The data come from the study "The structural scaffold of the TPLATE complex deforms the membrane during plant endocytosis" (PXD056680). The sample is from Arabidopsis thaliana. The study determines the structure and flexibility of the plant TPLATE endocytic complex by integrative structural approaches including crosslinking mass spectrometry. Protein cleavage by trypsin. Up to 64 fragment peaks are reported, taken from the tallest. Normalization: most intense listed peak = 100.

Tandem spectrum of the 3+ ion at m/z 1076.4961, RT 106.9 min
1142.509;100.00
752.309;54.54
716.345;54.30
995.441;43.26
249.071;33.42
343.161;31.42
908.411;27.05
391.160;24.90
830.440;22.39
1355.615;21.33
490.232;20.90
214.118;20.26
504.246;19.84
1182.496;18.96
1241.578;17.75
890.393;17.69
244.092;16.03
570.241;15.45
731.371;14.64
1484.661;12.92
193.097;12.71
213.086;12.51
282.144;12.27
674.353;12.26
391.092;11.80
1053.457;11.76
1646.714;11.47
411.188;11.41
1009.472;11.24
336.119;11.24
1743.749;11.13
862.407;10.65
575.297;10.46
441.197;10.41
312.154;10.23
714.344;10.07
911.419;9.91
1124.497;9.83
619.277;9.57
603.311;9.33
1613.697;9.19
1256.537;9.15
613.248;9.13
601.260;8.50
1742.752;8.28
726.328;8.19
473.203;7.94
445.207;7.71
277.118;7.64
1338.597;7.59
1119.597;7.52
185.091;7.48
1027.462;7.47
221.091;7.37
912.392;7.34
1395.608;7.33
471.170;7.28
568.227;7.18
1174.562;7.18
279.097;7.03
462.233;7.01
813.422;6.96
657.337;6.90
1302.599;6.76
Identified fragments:
ion	m/z
y2	249.071
y5	568.227
y7	752.309
y8	908.411
y9	995.441
y10	1142.509
y11	1241.578
y12	1355.615
y13	1484.661
y14	1613.697
y15	1742.752
y18(2+)	1027.462
b2	214.118
b3	343.161
b4	490.232
b5	603.311
b6	674.353
b7	731.371
b8	830.440
b12	1174.562
y8-18	890.393
y10-18	1124.497
y12-17	1338.597
b4-17	473.203
b7-17	714.344
b8-17	813.422
a4	462.233
int(PS)	185.091
int(GY-28)	193.097
int(PD)	213.086
int(GY)	221.091
int(NE)	244.092
int(EF)	277.118
int(YD)	279.097
int(PDV)	312.154
int(GYD)	336.119
int(NEF)	391.160
int(PDVE)	441.197
int(NEFI)	504.246
int(PDVEE)	570.241
y15 13C	1743.749
Best hit: VNEFIAGVGTDAPDVEEENVFSRPSVGYDD [firm]
PTMs: none | Formula: C140H207N35O53 | Theoretical neutral mass: 3226.4578 Da | Intensity explained: 73% | Bond coverage: 19 of 29 | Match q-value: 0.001 | Observed mass: 3226.466 Da | Cleavage: one end was not made by the enzyme | Residues whose order the peaks leave open: V1-N2, G9-A12, P13-V15, P24-S25, V26-Y28